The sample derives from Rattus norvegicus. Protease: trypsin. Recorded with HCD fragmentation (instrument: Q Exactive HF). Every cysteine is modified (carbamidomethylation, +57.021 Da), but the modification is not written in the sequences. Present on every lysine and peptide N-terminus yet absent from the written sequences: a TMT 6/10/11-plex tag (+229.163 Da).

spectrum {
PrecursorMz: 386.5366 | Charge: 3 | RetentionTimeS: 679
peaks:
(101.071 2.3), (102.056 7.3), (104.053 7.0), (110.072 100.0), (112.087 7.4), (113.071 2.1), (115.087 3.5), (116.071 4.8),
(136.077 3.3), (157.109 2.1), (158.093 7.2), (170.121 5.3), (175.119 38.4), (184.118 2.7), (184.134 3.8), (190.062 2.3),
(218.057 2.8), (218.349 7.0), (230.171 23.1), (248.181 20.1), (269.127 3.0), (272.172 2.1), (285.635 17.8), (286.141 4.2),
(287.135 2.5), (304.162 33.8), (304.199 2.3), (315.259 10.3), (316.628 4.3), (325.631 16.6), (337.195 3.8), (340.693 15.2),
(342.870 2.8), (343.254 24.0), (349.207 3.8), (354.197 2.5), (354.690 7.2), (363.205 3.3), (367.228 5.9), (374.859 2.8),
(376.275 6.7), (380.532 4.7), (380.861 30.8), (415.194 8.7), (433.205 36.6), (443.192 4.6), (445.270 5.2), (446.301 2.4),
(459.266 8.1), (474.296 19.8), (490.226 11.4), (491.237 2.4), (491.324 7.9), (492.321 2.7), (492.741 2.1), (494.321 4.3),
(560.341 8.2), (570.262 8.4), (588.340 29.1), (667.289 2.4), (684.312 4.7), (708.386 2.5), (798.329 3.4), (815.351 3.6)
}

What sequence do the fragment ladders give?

The precursor ion (m/z 386.5366, charge 3+) has a neutral mass of 1156.588 Da.

y series from the C-terminal end, starting value H2O + H+ (19.018):
y1 175.119: +156.101 = R
y2 304.162: +129.043 = E
y3 433.205: +129.043 = E
y4 570.262: +137.057 = H
y5 684.312: +114.050 = N
y6 815.351: +131.039 = M
Intact peptide (MH+) less the final y ion: 342.24 = L/I with the terminal +229.16

Start at 1.007 (a proton) and follow the b series from the N-terminus:
b1 343.254: +342.247 = L/I with the terminal +229.16
b2 474.296: +131.042 = M
b3 588.340: +114.044 = N

Record: peptide IMNHEER, matched; mass 1156.586 Da, calculated. These steps cannot tell L from I.

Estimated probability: 0.99
Fragment annotation: imm E = 102.056, imm M = 104.053, imm H = 110.072, imm R-17 = 112.087, y1-18 = 157.109, y1-17 = 158.093, y1 = 175.119, cleaved tag = 230.171, y4^2+ = 285.635, y2-17 = 287.135, y2 = 304.162, a1 = 315.259, b1 = 343.254, b4-18^2+ = 354.197, b4-17^2+ = 354.690, b4^2+ = 363.205, parent-18^3+ = 380.532, parent-17^3+ = 380.861, y3-18 = 415.194, y3 = 433.205, a2 = 446.301, b2 = 474.296, a3 = 560.341, y4 = 570.262, b3 = 588.340, y5-17 = 667.289, y5 = 684.312, y6-17 = 798.329, y6 = 815.351